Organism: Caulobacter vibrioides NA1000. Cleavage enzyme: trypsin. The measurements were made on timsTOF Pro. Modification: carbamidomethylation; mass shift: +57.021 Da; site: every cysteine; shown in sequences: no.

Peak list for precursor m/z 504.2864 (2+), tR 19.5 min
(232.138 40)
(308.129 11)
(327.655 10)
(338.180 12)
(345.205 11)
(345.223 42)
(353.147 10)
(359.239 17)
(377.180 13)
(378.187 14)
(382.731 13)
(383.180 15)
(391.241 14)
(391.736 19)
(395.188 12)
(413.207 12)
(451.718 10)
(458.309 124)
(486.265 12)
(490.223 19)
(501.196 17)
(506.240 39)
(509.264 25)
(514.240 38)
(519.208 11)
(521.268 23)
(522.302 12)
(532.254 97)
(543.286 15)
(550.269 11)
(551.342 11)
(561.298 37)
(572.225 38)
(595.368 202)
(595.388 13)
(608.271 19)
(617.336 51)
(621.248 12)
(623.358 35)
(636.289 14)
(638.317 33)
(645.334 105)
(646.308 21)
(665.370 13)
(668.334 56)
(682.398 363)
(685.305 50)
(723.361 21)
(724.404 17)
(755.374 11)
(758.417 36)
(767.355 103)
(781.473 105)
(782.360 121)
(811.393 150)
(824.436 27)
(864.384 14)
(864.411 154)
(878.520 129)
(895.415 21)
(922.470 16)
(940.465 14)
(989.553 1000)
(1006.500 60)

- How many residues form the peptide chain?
  Residue count: 9.

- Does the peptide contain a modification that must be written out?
  Negative.

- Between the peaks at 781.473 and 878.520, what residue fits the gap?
  A residue mass of 97.053, that of proline (P), matches the observed gap of 97.047.

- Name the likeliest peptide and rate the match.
  EPVSHIIGR
Probability: 99%

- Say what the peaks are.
  232.138 (y2+), 345.223 (y3+), 382.731 (y7-NH3++), 391.241 (y7++), 395.188 (b4-H2O+), 413.207 (b4+), 458.309 (y4+), 532.254 (b5-H2O+), 550.269 (b5+), 595.368 (y5+), 645.334 (b6-H2O+), 665.370 (y6-NH3+), 682.398 (y6+), 758.417 (b7-H2O+), 781.473 (y7+), 878.520 (y8+)

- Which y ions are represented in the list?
  y2, y3, y4, y5, y6, y7 and y8.